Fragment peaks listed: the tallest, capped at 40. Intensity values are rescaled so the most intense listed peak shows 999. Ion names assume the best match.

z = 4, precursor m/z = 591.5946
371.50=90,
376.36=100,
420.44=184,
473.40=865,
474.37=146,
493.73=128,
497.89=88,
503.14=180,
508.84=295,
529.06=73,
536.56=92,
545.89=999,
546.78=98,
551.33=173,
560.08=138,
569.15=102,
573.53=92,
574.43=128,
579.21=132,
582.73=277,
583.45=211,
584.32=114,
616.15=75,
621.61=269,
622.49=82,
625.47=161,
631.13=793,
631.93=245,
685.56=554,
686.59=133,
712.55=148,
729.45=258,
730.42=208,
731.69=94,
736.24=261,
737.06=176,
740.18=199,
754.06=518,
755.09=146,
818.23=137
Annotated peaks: 376.36 -> y1, 473.40 -> y2, 729.45 -> y4, 371.50 -> b3^2, 529.06 -> b6^2, 621.61 -> b8^2, 685.56 -> b9^2, 754.06 -> b10^2, 818.23 -> b11^2, 545.89 -> b11^3, 631.13 -> b13^3, 474.37 -> y2 iso1
Plausible peptides:
* (tmt)-GPK(tmt)PAFGQQHQQQPK(tmt) - confident, 99%
Modified residues: a TMT 6/10/11-plex tag on the N-terminus, a TMT 6/10/11-plex tag on K3 and a TMT 6/10/11-plex tag on K15 | Calculated monoisotopic mass: 2362.3478 Da | Mass error: +0.6 ppm | Explained intensity: 52% | Cleavages seen: 8 of 14 | From protein: YLP motif-containing protein 1 (YLPM1, P49750) | Position in protein: 839-853 | Organism: Homo sapiens | Neutral mass: 2362.349 Da | Order not fixed by the main ion series: G1-K3, P4-F6, G7-Q8

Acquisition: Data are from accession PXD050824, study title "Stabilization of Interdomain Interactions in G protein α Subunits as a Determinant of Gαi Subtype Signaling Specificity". Sample source (organism): Homo sapiens. Protease for the digest: trypsin. Peptides were fragmented with CID and the spectra were recorded on Orbitrap Fusion. Fragment masses are of low resolution, good to about 0.5 m/z.